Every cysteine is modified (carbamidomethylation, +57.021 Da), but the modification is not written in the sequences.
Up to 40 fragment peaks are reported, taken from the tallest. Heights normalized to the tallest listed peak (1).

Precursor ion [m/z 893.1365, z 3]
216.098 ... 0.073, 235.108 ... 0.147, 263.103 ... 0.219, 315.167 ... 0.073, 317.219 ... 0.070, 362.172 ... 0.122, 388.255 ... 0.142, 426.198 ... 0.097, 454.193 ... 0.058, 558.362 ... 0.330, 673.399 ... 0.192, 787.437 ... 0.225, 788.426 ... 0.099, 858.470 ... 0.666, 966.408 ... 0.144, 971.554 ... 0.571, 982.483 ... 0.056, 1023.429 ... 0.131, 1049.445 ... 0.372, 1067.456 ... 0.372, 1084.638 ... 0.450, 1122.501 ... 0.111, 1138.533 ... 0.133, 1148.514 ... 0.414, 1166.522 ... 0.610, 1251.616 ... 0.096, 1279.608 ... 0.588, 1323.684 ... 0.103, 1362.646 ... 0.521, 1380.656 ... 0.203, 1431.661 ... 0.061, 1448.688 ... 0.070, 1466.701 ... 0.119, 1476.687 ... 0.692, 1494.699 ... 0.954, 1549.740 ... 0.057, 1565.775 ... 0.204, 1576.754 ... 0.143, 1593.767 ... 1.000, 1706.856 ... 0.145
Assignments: 216.10 internal TN | 235.11 a2 | 263.10 b2 | 315.17 internal TNV | 317.22 y3 | 362.17 b3 | 388.26 y4 | 558.36 y6 | 787.44 y8 | 858.47 y9 | 966.41 b9 | 971.55 y10 | 1049.45 b10-H2O | 1067.46 b10 | 1084.64 y11 | 1138.53 a11 | 1148.51 b11-H2O | 1166.52 b11 | 1251.62 a12 | 1279.61 b12 | 1362.65 b13-H2O | 1380.66 b13 | 1466.70 a14 | 1476.69 b14-H2O | 1494.70 b14 | 1565.78 a15 | 1576.75 b15-NH3 | 1593.77 b15 | 1706.86 b16
First choice: DFVASHDGHTVITNVLIANN[+0.9840]GIAAVK (almost certain, 98%)
PTMs: deamidation on N20 | Error: +0.2 ppm | Explained intensity: 90% | Cleavages seen: 15 of 25 | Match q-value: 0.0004 | Protein: Biotin carboxylase (SMACR_09567, A0A8S8ZG96) | Neutral mass: 2676.388 Da | Order taken from the database: D1-F2, A4-H9, N19-N20, G21-I22, A24-K26

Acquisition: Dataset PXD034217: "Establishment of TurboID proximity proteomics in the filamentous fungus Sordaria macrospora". The sample was prepared from Sordaria macrospora. Mycelium ground in liquid nitrogen, lysed, SDS-denatured; biotinylated proteins enriched on Strep-Tactin Sepharose, short SDS-PAGE, in-gel trypsin digest, C18 StageTips; nanoLC C18 50 cm, Q Exactive HF, HCD, label-free quantification (MaxQuant). Recorded for this sample: material: mycelium; medium: Sordaria Westergaard's medium with 50 nM biotin and 40 mg/L arginine; time: 4 days growth; treatment: biotin boost 10 µM, 30 min; extract: biotin affinity purification (Strep-Tactin). Cleavage enzyme: trypsin. What were the spectra measured on? Q Exactive HF. Multiply charged fragments may be listed at their singly charged m/z, since the data were charge-deconvoluted.